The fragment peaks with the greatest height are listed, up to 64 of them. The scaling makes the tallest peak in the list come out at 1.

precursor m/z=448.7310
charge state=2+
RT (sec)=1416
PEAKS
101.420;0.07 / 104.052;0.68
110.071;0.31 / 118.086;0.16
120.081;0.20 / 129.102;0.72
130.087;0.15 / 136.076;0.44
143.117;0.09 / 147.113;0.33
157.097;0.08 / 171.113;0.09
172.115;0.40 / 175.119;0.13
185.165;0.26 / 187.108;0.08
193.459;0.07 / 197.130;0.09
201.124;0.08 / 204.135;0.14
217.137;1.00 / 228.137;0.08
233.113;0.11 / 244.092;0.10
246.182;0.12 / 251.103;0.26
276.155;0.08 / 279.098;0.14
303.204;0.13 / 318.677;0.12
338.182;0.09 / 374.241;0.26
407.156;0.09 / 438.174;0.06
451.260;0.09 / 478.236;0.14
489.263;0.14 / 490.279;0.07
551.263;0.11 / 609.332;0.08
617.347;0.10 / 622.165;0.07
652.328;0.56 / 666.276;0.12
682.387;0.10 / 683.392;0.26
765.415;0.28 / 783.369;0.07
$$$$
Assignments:
* 147.113 = y(1) +K
* 246.182 = y(2) +V
* 303.204 = y(3) +G
* 374.241 = y(4) +A
* 489.263 = y(5) +D
* 652.328 = y(6) +Y
* 765.415 = y(7) +L
* 129.102 = y(1)-18
* 130.087 = y(1)-17
* 217.137 = a(2)
* 157.097 = internal GV
* 244.092 = internal DAG
* 251.103 = internal YD-28
* 279.098 = internal YD
* 407.156 = internal YDAG
* 104.052 = immonium M
* 136.076 = immonium Y
Best hit: MLYDAGVK (confidence 99%)
Mods: none
Chemical formula: C40H65N9O12S
Calculated monoisotopic mass: 895.4473 Da
Backbone bonds with an ion: 7 of 7
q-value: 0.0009
Order not fixed by the main ion series: none

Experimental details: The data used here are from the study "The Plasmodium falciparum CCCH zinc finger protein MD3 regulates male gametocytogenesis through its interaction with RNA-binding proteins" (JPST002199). Sample details: organism: Plasmodium falciparum. Enzyme: trypsin. MS/MS fragmentation: HCD.